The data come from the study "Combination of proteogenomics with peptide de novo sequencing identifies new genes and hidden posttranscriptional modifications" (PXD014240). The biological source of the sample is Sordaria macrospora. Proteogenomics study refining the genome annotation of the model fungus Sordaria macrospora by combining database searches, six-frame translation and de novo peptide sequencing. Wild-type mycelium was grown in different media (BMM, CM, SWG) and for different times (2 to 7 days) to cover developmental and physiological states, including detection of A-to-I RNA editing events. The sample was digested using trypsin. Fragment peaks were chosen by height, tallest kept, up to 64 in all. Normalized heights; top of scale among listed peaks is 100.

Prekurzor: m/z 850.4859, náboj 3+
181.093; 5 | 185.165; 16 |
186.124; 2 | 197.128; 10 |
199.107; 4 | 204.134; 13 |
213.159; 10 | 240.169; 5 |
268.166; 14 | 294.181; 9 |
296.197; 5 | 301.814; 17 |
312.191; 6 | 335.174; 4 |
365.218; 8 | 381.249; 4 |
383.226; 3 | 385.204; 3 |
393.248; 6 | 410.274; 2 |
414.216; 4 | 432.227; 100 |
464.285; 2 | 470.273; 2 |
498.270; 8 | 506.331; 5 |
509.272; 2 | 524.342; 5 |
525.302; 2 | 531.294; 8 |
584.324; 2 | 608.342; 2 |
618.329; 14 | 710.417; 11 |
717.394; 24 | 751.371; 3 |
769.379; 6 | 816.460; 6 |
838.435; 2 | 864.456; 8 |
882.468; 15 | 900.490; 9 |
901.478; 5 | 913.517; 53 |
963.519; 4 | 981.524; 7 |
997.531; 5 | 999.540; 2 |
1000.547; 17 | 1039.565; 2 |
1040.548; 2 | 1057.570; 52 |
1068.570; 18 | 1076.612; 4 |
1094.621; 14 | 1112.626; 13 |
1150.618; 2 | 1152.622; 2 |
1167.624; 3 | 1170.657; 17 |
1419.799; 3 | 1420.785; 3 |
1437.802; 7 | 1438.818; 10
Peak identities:
204.134  y2
335.174  y3
432.227  y4
531.294  y5
618.329  y6
717.394  y7
816.460  y8
913.517  y9
1000.547  y10
1057.570  y11
1170.657  y12
1437.802  y15
213.159  b2
524.342  b5
710.417  b6
999.540  b9
1112.626  b10
186.124  y2-H2O
414.216  y4-H2O
1039.565  y11-H2O
1040.548  y11-NH3
1152.622  y12-H2O
1419.799  y15-H2O
1420.785  y15-NH3
393.248  b4-H2O
506.331  b5-H2O
981.524  b9-H2O
1094.621  b10-H2O
185.165  a2
197.128  internal-PV
199.107  internal-PT
268.166  internal-PAV
294.181  internal-LPT-H2O
296.197  internal-PVV
312.191  internal-LPT
381.249  internal-LPAV
383.226  internal-TLPA
498.270  internal-PTLW
525.302  internal-PAVLGS
Putative peptide: VLPTLWSTTLPAVLGSPVVSVPMGK
How sure: 99%
Not ruled out: none
Mods: none; Explained intensity: 77%; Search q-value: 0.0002; Taxon: Sordaria macrospora; Residues whose order the peaks leave open: V1-L2, P3-L5, S7-T9, P11-V13, G24-K25